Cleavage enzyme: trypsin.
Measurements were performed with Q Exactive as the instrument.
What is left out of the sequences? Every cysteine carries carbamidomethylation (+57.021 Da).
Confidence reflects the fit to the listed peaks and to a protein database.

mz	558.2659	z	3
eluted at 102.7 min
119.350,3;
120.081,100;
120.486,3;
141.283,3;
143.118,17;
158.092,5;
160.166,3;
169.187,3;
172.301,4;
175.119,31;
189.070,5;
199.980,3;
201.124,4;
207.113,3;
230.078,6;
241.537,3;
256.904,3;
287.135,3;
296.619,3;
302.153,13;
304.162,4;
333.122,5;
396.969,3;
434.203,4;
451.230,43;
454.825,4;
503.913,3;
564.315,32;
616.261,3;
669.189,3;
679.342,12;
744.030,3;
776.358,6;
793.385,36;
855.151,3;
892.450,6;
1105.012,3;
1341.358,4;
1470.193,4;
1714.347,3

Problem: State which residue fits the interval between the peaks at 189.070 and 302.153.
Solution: Difference 113.083, in line with leucine or isoleucine (L/I) (residue mass 113.084).

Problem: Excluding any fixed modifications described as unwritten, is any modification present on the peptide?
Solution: No reportable modification.

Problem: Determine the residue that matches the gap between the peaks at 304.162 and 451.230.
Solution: The two peaks differ by 147.068; this matches phenylalanine (F), residue mass 147.068.

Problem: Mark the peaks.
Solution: 175.119 y1, 304.162 y2, 451.230 y3, 564.315 y4, 679.342 y5, 793.385 y6, 892.450 y7, 189.070 b2, 302.153 b3, 158.092 y1-NH3, 287.135 y2-NH3, 434.203 y3-NH3, 776.358 y6-NH3, 616.261 b6-H2O, 230.078 internal ND, 333.122 internal MNS, 120.081 imm F

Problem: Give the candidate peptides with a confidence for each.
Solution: MGIMNSFVNDIFER, probability 99%

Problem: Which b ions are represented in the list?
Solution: b2 and b3.

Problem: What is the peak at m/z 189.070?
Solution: m/z 189.070 is due to b2, that is, the first 2 residues (MG), charge 1+.

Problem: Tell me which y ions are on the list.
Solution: y1, y2, y3, y4, y5, y6 and y7.